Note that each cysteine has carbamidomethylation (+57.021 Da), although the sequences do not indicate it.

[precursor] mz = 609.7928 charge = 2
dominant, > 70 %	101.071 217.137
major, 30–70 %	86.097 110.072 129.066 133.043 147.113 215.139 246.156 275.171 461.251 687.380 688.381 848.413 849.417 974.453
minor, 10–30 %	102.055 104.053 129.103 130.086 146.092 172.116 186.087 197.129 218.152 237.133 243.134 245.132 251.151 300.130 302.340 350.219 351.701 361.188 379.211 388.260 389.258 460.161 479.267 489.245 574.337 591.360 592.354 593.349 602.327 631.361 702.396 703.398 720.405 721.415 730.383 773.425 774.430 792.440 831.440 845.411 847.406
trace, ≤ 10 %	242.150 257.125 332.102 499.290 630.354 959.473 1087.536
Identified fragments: 246.16 y2+, 489.25 y4+, 602.33 y5+, 730.38 y6+, 845.41 y7+, 974.45 y8+, 1087.54 y9+, 245.13 b2+, 217.14 a2+, 86.10 imm(L/I), 101.07 imm(Q), 102.06 imm(E), 104.05 imm(M)
Proposed peptides:
  MLEDQLQDAR: almost certain, 99%
Formula: C49H83N15O19S
Monoisotopic mass: 1217.5710 Da
Mass error: +0.0 ppm
Explained intensity: 29%
Bond coverage: 7 of 9
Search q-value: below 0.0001
Observed mass: 1217.571 Da
Probably mixed in: EIVHIQAGQCGNQIGAK (3+), giving 147.11 y1+, 218.15 y2+, 243.13 b2+, 275.17 y3+, 630.35 y6+, 687.38 y7+, 720.41 b6+, 847.41 y8+

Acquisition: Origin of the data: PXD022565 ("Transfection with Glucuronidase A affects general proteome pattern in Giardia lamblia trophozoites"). Source organism: Giardia duodenalis assemblage B. Sample details: strain: WBC6; material: trophozoites; genotype: wild type (untransfected); medium: modified TYI-S-33. Digestion: trypsin. MS2 spectra: HCD, acquired on Q Exactive HF.